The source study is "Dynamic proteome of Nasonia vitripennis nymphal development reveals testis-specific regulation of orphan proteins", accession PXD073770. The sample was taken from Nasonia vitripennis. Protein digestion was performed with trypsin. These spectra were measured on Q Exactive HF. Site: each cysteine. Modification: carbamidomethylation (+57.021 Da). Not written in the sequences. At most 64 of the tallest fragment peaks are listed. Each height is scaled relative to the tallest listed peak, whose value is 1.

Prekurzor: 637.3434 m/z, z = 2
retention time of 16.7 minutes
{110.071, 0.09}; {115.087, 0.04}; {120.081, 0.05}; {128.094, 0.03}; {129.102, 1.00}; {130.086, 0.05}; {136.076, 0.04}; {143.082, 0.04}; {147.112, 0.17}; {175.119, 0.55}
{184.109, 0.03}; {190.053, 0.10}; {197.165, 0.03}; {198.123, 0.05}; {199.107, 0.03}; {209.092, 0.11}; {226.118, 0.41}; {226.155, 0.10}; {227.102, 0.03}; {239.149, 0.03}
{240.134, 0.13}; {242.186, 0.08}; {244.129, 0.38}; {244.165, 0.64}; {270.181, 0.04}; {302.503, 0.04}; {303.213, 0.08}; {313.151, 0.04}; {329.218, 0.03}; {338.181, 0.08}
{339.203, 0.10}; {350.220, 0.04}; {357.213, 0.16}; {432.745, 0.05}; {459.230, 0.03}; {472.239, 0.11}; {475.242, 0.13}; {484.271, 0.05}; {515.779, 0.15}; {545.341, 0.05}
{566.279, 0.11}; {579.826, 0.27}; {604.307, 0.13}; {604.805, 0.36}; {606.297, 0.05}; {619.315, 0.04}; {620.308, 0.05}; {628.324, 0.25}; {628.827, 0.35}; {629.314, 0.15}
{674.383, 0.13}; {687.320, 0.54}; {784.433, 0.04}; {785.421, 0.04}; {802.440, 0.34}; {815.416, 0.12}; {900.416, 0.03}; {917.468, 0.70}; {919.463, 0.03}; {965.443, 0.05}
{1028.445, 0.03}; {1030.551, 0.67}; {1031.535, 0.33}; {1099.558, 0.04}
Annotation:
175.12 y1
226.12 b2-18
227.10 b2-17
242.19 KL internal
244.13 b2
303.21 y2
329.22 a3
339.20 b3-18
357.21 b3
472.24 b4
515.78 y8^2+
545.34 y4
579.83 y9^2+
628.83 precursor-17^2+
674.38 y5
784.43 y6-18
785.42 y6-17
802.44 y6
917.47 y7
1030.55 y8
1099.56 b9
Peptide: DKLDQEEIKR
How sure: 0.99
Alternatives: none
Modifications: none
Molecular formula: C53H92N16O20
Monoisotopic mass: 1272.6674 Da
Error: +3.8 ppm
Bond coverage: 8 of 9
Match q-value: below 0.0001
Neutral mass: 1272.672 Da
Order not shown by the fragments: E7-I8